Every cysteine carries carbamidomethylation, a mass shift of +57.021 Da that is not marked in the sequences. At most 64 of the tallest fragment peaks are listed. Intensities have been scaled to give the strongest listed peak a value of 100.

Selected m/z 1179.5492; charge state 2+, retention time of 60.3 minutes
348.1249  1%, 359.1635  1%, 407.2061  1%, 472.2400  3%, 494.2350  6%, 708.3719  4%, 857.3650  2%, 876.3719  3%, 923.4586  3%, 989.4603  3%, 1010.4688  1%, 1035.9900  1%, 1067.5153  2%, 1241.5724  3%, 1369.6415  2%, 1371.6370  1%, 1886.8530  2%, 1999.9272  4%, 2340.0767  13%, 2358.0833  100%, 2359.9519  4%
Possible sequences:
  TDAAIGSMELQSSGSSQTISMTR (99%)
Mods: none | Elemental formula: C93H160N28O39S2 | Calculated monoisotopic mass: 2357.0839 Da | Precursor error: -0.0 ppm | Share of listed intensity explained: 86% | Backbone bonds with an ion: 11 of 22 | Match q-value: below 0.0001 | Observed mass: 2357.084 Da | Residues the ladder does not order: T1-A3, G6-E9, G14-S15, S16-Q17, T18-I19, M21-R23
Ion assignments:
- y3+, 407.2061
- b5+, 472.2400
- y4+, 494.2350
- y6+, 708.3719
- b9+, 876.3719
- y8+, 923.4586
- b10+, 989.4603
- y20++, 1035.9900
- y10+, 1067.5153
- y12+, 1241.5724
- y13+, 1369.6415
- y18+, 1886.8530
- y19+, 1999.9272
- p+, 2358.0833

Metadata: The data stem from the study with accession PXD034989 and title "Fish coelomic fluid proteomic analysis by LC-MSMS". Proteolysis was carried out with trypsin. The spectra were recorded on timsTOF Pro.